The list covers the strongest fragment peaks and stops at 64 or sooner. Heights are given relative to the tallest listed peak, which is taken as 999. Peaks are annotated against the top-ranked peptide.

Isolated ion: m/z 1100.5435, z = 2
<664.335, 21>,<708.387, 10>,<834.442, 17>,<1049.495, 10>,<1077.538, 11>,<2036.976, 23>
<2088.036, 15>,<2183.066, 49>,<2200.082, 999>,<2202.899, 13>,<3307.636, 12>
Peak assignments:
- 708.387: y6
- 664.335: b6
- 834.442: b8
- 1077.538: b10
- 1049.495: y9-NH3
- 2036.976: b19-NH3
- 2200.082: p
Assignment: LGEHNIAVNEGTEQFIDSVK [0.60]; something else [0.40]
Precursor neutral mass: 2199.072 Da

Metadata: Proteins were cut into peptides with trypsin. Note that the instrument was timsTOF Pro.